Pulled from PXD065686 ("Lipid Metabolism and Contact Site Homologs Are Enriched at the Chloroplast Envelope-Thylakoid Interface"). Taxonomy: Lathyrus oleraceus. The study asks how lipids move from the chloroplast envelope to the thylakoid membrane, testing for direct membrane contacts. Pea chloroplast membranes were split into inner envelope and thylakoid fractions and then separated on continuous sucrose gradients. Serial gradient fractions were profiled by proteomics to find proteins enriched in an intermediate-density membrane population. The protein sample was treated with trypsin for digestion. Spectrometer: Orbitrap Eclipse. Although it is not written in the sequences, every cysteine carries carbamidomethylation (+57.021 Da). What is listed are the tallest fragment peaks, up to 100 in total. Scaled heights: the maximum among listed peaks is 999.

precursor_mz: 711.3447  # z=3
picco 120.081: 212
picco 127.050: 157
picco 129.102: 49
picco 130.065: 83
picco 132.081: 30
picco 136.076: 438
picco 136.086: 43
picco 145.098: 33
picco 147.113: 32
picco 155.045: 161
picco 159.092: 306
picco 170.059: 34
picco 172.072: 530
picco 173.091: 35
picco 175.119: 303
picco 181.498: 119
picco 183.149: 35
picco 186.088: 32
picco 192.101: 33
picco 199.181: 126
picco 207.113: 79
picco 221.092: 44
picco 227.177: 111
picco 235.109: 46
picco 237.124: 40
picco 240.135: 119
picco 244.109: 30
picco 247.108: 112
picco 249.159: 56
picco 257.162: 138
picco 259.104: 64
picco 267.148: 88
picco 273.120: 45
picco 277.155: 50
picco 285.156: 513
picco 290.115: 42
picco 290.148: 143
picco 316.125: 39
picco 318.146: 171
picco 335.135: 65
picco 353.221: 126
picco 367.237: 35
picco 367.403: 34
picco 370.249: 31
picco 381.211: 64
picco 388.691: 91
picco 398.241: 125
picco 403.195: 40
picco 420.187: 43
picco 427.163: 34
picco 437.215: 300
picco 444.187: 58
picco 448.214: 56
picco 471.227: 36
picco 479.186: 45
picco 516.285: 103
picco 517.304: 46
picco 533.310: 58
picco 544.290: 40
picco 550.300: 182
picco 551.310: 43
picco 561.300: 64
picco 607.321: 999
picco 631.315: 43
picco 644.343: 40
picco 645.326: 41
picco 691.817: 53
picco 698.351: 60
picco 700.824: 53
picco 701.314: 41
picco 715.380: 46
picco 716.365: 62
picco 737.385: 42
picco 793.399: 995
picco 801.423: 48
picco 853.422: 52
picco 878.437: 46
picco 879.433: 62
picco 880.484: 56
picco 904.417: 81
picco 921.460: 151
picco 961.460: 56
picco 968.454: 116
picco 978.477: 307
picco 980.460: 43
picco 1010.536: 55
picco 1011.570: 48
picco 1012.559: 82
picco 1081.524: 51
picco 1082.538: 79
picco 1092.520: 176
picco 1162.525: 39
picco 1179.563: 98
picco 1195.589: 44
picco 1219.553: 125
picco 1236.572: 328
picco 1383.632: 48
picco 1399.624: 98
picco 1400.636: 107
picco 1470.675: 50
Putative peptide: GNLLYTAYGSNGQWGLFDR
P(correct): 0.99
Formula: C97H138N26O29 | Precursor error: -0.0 ppm | Backbone bonds with an ion: 17 of 18 | Protein's organism: Pisum sativum | Neutral mass: 2131.012 Da
Fragment assignments: 175.119 is y1+, 290.148 is y2+, 437.215 is y3+, 550.300 is y4+, 607.321 is y5+, 793.399 is y6+, 921.460 is y7+, 978.477 is y8+, 1092.520 is y9+, 1179.563 is y10+, 1236.572 is y11+, 1399.624 is y12+, 1470.675 is y13+, 172.072 is b2+, 285.156 is b3+, 398.241 is b4+, 561.300 is b5+, 273.120 is y2-NH3+, 420.187 is y3-NH3+, 388.691 is y6-NH3++, 961.460 is y8-NH3+, 1162.525 is y10-NH3+, 1219.553 is y11-NH3+, 691.817 is y12-NH3++, 155.045 is b2-NH3+, 267.148 is b3-H2O+, 381.211 is b4-NH3+, 644.343 is b6-H2O+, 645.326 is b6-NH3+, 715.380 is b7-H2O+, 716.365 is b7-NH3+, 878.437 is b8-H2O+, 879.433 is b8-NH3+, 257.162 is a3+, 370.249 is a4+, 533.310 is a5+, 145.098 is internal-TA-CO, 173.091 is internal-TA, 186.088 is internal-GQ, 199.181 is internal-LL-CO, 207.113 is internal-AY-CO, 221.092 is internal-YG, 227.177 is internal-LL, 235.109 is internal-AY, 244.109 is internal-WG, 249.159 is internal-LY-CO, 259.104 is internal-GSN, 277.155 is internal-LY, 316.125 is internal-GSNG, 120.081 is imm F, 136.076 is imm Y, 159.092 is imm W, 1400.636 is y12+ 13C